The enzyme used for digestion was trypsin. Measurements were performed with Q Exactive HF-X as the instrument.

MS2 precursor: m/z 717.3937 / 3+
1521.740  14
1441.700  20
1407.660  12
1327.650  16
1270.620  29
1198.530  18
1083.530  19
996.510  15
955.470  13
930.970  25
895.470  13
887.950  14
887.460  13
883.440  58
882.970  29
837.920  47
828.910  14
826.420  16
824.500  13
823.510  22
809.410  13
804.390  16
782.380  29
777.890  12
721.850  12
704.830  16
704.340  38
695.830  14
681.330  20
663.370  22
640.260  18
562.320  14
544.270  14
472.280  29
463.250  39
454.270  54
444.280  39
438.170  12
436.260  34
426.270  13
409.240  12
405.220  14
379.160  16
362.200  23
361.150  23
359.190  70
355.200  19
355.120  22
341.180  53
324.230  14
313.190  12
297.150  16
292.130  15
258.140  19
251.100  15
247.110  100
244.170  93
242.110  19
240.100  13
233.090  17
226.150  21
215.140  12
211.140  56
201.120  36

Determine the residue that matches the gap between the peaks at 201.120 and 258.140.
Gap: 57.020 | Match: glycine (G) | Residue mass: 57.021

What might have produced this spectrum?
* SIGKPLLGGPFSLTTHNGEPK (prob. 0.99)

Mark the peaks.
y2 at 244.170; y8 at 883.440; b2 at 201.120; y17++ at 882.970; y7 at 782.380; b9 at 823.510; y14 at 1441.700; y6 at 681.330; y10 at 1083.530; b3 at 258.140; y3-H2O at 355.200; y12 at 1327.650; y9 at 996.510; int PLL at 324.230; y5 at 544.270; y15++ at 777.890; int HNGE at 438.170